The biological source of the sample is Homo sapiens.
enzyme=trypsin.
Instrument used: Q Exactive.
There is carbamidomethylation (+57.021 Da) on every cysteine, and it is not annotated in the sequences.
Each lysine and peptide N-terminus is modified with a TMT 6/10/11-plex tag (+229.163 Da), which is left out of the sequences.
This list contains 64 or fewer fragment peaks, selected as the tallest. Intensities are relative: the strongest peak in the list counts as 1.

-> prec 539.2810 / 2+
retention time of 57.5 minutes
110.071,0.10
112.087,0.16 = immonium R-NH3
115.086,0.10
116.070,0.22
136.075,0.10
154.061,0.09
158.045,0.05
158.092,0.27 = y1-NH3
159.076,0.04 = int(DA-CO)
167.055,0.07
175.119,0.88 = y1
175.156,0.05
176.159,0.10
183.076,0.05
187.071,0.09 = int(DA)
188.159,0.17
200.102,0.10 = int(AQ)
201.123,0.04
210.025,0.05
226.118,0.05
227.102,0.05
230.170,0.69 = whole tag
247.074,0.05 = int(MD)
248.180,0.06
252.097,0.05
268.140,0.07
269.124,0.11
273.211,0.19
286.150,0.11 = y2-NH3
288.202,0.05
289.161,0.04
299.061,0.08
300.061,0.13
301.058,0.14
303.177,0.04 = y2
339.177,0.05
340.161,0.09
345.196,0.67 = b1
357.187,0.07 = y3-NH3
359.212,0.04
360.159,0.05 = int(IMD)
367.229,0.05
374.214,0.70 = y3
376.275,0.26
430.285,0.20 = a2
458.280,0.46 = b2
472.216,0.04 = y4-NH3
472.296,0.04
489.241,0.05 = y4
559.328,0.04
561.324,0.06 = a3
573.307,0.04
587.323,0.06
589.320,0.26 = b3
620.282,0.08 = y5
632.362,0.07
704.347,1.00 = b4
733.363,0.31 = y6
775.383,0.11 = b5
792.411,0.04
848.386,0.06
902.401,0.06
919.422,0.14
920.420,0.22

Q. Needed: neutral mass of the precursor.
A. 1076.547 Da, calculated as (m/z − 1.00728) × 2.

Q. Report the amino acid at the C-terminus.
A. Residue: arginine (R).

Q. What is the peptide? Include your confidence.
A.
- DIMDAQR, probability 99%

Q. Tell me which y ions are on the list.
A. y1, y2, y3, y4, y5 and y6.

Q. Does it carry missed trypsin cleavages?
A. Zero missed sites.

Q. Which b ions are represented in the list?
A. b1, b2, b3, b4 and b5.

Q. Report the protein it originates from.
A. Signal recognition particle receptor subunit alpha (SRPRA, P08240), residues 408 to 414.